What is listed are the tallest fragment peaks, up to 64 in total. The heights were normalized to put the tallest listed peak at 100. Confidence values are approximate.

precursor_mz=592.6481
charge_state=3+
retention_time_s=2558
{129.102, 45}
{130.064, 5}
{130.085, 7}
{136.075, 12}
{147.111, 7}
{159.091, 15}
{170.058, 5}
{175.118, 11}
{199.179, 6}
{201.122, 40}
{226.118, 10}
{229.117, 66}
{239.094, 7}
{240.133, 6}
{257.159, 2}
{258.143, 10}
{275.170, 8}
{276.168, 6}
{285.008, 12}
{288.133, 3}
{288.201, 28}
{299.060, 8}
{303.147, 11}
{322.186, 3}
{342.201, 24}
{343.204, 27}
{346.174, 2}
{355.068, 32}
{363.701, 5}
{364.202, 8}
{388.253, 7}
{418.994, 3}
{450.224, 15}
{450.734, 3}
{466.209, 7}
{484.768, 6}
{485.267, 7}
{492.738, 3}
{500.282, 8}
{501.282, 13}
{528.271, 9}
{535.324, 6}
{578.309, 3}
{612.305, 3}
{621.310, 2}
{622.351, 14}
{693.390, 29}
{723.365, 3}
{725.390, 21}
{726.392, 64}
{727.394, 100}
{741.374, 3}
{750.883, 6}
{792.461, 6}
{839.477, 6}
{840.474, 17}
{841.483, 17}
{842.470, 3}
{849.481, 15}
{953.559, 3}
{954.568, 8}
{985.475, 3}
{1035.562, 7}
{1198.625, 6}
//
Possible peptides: none found
Observed mass: 1774.922 Da

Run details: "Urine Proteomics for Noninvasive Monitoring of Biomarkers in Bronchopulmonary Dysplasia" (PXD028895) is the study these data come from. The sample was taken from Homo sapiens. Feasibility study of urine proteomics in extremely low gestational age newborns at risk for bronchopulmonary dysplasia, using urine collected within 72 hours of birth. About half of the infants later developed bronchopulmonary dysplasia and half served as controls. The protease here was trypsin. Run on Q Exactive, fragmented with HCD.